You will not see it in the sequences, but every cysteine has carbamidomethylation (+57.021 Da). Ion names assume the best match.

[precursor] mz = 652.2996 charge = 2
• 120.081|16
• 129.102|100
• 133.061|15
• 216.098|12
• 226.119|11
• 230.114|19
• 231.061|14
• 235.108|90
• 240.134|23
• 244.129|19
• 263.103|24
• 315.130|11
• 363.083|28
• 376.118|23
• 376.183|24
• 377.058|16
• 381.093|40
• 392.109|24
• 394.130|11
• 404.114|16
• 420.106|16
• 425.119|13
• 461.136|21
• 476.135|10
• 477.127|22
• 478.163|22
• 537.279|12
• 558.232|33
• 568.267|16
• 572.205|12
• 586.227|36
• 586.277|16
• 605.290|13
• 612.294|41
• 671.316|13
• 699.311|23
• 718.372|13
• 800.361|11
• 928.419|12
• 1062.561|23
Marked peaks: 133.061 [y1 +N], 376.183 [y3 +KD], 605.290 [y5 +TQ], 718.372 [y6 +L], 263.103 [b2 +DF], 586.227 [b5 +EGH], 699.311 [b6 +L], 800.361 [b7 +T], 928.419 [b8 +Q], 586.277 [b10(2+) +KD], 231.061 [y2-NH3], 235.108 [a2], 558.232 [a5], 671.316 [a6], 120.081 [imm. F]
Shortlist:
#1 DFEGHLTQKDN	high, 99%
Formula: C55H82N16O21
Calculated mass: 1302.5840 Da
Precursor mass error: +0.5 ppm
Share of listed intensity explained: 39%
Source protein: Putative endoplasmic reticulum metallopeptidase 1-A (B0495.7, Q09216)
Position in protein: 664-674
Termini: one end was not made by the enzyme

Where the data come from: Species of origin: Caenorhabditis elegans. The sample: strain: syp-4::ha(ie29); gfp::cosa-1(meIs8); genotype: HA-tagged SYP-4, GFP-tagged COSA-1; material: meiotic nuclei from germline; time: young adult (48 hours after L1); medium: peptone-enriched nematode growth medium with E. coli OP50; treatment: bait: anti-HA antibody (SYP-4::HA); extract: anti-HA immunoprecipitation, in-gel digestion. Proteolytic enzyme: chymotrypsin.